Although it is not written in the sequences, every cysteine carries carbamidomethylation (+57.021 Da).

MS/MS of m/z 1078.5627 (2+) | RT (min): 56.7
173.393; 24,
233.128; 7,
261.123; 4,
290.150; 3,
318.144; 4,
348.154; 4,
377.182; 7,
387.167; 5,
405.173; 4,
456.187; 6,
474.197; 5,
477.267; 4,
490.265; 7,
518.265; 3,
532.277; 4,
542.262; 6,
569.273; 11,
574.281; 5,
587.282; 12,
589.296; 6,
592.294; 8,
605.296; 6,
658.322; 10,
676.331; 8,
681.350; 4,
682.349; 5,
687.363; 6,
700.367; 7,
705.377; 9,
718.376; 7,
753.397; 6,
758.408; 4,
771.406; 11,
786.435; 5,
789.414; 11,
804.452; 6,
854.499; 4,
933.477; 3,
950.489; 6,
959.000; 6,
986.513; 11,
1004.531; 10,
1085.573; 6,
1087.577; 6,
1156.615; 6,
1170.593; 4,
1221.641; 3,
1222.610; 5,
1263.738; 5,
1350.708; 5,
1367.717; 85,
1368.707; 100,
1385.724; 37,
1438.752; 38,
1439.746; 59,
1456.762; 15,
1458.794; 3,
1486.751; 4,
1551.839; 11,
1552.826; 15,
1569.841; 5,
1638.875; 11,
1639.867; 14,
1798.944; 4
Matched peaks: -
Sequence: not identified

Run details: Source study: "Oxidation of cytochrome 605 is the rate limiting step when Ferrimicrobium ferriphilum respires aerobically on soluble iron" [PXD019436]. Organism: Ferrimicrobium acidiphilum DSM 19497. Sample conditions: run type: fraction series; strain: DSM 19497; material: cells; fraction: basic reverse phase fraction 12. Cleaved with trypsin. The measurements used Orbitrap Fusion as the mass spectrometer and HCD for fragmentation.